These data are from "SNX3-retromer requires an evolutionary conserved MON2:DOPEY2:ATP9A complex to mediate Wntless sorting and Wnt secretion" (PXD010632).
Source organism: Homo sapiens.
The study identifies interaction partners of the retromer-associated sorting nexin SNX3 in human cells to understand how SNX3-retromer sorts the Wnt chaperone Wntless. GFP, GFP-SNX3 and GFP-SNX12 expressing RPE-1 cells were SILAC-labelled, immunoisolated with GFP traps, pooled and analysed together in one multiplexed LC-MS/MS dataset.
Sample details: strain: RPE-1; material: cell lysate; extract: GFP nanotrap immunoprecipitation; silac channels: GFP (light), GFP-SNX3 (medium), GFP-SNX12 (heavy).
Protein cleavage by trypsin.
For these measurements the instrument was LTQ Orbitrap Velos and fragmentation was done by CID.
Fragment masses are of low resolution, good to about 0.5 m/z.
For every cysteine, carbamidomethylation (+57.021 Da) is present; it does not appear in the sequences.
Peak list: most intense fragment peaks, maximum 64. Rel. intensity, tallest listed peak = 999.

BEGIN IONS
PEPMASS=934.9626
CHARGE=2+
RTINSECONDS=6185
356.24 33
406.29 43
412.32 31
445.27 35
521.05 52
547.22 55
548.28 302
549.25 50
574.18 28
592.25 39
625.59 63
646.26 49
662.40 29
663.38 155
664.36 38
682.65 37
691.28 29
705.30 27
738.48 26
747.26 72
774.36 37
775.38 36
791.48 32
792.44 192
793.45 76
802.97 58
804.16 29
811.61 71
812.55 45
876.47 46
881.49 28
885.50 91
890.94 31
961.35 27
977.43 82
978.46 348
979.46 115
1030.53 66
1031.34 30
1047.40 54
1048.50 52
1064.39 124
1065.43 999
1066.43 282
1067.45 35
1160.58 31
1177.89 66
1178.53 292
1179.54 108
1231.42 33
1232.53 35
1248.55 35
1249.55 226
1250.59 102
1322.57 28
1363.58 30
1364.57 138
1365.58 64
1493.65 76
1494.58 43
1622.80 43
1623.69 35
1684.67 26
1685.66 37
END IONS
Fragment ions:
412.32  y3
548.28  y4
663.38  y5
792.44  y6
978.46  y7
1065.43  y8
1178.53  y9
1249.55  y10
1364.57  y11
1493.65  y12
747.26  y12++
1622.80  y13
885.50  y14++
691.28  b6
1684.67  b14
646.26  y5-NH3
774.36  y6-H2O
961.35  y7-NH3
1047.40  y8-H2O
1160.58  y9-H2O
1232.53  y10-NH3
592.25  a5
549.25  y4 iso1
664.36  y5 iso1
793.45  y6 iso1
979.46  y7 iso1
1066.43  y8 iso1
1179.54  y9 iso1
1250.59  y10 iso1
1365.58  y11 iso1
1494.58  y12 iso1
1623.69  y13 iso1
Candidate peptides:
  VFEEDALSWEDK(+8.01)LNR(+10.01)	99%
Mods: a heavy SILAC label on K12 and a heavy SILAC label on R15
Theoretical neutral mass: 1867.9071 Da
Precursor mass error: +1.9 ppm
Explained intensity: 75%
From protein: Cytoplasmic dynein 1 heavy chain 1 (DYNC1H1, Q14204)
Observed mass: 1867.911 Da
Order not shown by the fragments: L13-N14